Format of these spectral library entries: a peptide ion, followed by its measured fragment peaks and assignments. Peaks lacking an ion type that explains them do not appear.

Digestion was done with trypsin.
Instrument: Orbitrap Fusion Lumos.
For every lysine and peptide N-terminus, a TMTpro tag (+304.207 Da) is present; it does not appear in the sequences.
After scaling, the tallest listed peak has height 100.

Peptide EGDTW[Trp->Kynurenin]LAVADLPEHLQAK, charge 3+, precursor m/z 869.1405
110.071 35 immonium H
364.161 27 int PEH
434.257 29 b(1)
451.319 64 y(1)
522.355 76 y(2)
563.827 55 y(7)++
606.302 27 b(3)
650.415 100 y(3)
707.352 44 b(4)
763.498 62 y(4)
897.427 70 b(5)
900.562 37 y(5)
1010.517 30 b(6)
1081.545 75 b(7)
1126.653 70 y(7)
1180.604 48 b(8)
1366.687 33 b(10)
1367.693 39 b(10) 13C
1479.764 35 b(11)
Assignment confidence: 0.90

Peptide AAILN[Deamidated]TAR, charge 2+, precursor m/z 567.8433
175.118 21 y(1)
229.130 3 y(2)-NH3
246.155 3 y(2)
305.214 5 whole tag
347.203 100 y(3)
348.255 2 a(1)
376.253 9 b(1)
445.204 5 y(4)-NH3
447.287 12 b(2)
462.230 23 y(4)
560.372 19 b(3)
575.316 5 y(5)
673.457 7 b(4)
788.482 19 b(5)
Assignment confidence: 0.99

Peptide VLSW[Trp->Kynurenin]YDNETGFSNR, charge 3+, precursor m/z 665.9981
136.075 45 immonium Y
260.102 4 int SW[Trp->Kynurenin]-H2O
272.135 6 y(2)-NH3
278.113 14 int SW[Trp->Kynurenin]
289.162 5 y(2)
305.214 16 whole tag
359.167 9 y(3)-NH3
376.193 22 y(3)
376.288 13 a(1)
404.282 79 b(1)
517.366 95 b(2)
523.261 20 y(4)
563.255 5 y(5)-NH3
580.283 64 y(5)
586.388 11 b(3)-H2O
604.399 43 b(3)
663.317 5 y(6)-H2O
681.330 100 y(6)
776.462 8 b(4)-H2O
792.363 12 y(7)-H2O
794.471 32 b(4)
810.372 29 y(7)
907.391 7 y(8)-NH3
924.416 37 y(8)
929.542 6 a(5)
957.534 8 b(5)
1022.420 9 y(9)-NH3
1039.441 39 y(9)
1072.566 25 b(6)
1202.505 18 y(10)
Assignment confidence: 0.90

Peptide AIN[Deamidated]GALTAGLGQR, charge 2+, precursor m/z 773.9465
286.149 3 y(2)-NH3
305.215 6 whole tag
343.172 4 y(3)-NH3
348.255 8 a(1)
376.251 26 b(1)
489.335 14 b(2)
513.278 3 y(5)-NH3
530.303 2 y(5)
601.338 4 y(6)
604.360 25 b(3)
702.388 5 y(7)
732.420 4 b(5)
764.939 5 precursor-H2O++
815.469 3 y(8)
845.501 4 b(6)
943.529 100 y(10)
1040.549 4 y(11)-H2O
1058.555 31 y(11)
1074.612 5 b(9)
1171.641 15 y(12)
1187.699 2 b(10)
Assignment confidence: 0.99